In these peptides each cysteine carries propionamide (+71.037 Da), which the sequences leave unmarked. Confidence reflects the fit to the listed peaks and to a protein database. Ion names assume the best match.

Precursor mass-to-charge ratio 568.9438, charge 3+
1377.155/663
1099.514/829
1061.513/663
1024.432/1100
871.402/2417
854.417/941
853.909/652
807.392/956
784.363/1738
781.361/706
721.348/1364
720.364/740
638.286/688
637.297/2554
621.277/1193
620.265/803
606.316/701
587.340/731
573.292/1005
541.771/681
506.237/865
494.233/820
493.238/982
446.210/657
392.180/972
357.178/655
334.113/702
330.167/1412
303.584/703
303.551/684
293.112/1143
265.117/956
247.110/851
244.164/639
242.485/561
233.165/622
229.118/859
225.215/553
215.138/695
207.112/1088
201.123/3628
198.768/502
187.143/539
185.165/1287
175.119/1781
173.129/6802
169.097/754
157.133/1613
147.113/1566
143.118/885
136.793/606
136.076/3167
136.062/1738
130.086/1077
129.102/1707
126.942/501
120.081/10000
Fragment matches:
  120.081 immonium F
  129.102 y1-H2O
  130.086 y1-NH3
  136.076 immonium Y
  147.113 y1
  173.129 a2
  201.123 b2
  229.118 internal LD
  265.117 internal EY-CO
  293.112 internal EY
  330.167 b3
  392.180 internal YLD
  493.238 b4
  506.237 y4-NH3
  606.316 b5
  620.265 y5-NH3
  637.297 y5
  721.348 b6
  784.363 y6
  871.402 y7
  1099.514 y9
Likeliest peptide: SLEYLDLSFNQM(ox)TK
Est. probability: 99%
Modifications: oxidation on M12
Molecular formula: C75H117N17O26S
Theoretical neutral mass: 1703.8076 Da
Mass error: +1.1 ppm
Share of listed intensity explained: 60%
Bond coverage: 9 of 13
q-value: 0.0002
Protein: Lumican (LUM, Q05443)
Residues: 189-202
Protein's organism: Bos taurus
Neutral mass: 1703.810 Da
Order not fixed by the main ion series: S1-L2, N10-T13

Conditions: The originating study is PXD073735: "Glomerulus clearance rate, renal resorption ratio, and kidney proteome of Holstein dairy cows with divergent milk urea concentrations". Biological source: Bos taurus. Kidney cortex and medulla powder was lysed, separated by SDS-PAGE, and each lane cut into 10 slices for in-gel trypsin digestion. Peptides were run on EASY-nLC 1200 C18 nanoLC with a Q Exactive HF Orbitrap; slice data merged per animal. The sample: strain: German Holstein; material: kidney cortex and medulla; medium: total mixed ration, 15% crude protein. Digestion was done with trypsin. Measured on Q Exactive HF.